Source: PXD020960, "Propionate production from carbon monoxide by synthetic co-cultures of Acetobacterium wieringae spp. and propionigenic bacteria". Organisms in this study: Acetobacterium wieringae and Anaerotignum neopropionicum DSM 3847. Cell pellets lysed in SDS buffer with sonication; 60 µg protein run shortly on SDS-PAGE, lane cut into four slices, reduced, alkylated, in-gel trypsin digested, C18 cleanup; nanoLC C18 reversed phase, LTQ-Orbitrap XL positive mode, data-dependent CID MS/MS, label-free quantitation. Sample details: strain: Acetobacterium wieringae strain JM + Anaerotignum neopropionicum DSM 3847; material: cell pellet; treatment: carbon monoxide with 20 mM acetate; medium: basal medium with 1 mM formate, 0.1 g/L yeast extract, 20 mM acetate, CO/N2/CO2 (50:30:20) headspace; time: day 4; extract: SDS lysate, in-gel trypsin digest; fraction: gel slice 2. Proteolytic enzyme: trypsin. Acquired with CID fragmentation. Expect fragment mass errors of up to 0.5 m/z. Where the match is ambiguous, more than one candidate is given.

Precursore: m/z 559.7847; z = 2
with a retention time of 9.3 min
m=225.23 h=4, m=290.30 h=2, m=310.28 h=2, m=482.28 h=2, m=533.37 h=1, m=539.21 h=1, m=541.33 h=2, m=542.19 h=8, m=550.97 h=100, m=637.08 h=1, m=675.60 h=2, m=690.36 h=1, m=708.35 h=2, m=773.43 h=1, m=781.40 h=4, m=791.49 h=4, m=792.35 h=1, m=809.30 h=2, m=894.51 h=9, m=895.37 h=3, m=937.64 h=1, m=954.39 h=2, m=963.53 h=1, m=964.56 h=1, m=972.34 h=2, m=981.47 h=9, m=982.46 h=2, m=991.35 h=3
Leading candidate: HSINNAATYK, firm
Theoretical neutral mass: 1117.5516 Da
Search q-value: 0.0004
Protein: Clostridial hydrophobic W (FXB42_07820, A0A5D0WNU2)
Protein's organism: Acetobacterium wieringae
Precursor neutral mass: 1117.555 Da
Cleavage: one end was not made by the enzyme
Residues the ladder does not order: I3-A6
Ion assignments:
m=225.23 h=4 b2, m=290.30 h=2 n/a, m=310.28 h=2 n/a, m=482.28 h=2 y4, m=533.37 h=1 n/a, m=539.21 h=1 n/a, m=541.33 h=2 n/a, m=542.19 h=8 n/a, m=550.97 h=100 precursor-H2O^2, m=637.08 h=1 n/a, m=675.60 h=2 n/a, m=690.36 h=1 b7-H2O, m=708.35 h=2 b7, m=773.43 h=1 n/a, m=781.40 h=4 n/a, m=791.49 h=4 b8-H2O, m=792.35 h=1 n/a, m=809.30 h=2 b8, m=894.51 h=9 y8, m=895.37 h=3 y8 isotope, m=937.64 h=1 n/a, m=954.39 h=2 n/a, m=963.53 h=1 n/a, m=964.56 h=1 n/a, m=972.34 h=2 b9, m=981.47 h=9 y9, m=982.46 h=2 y9 isotope, m=991.35 h=3 n/a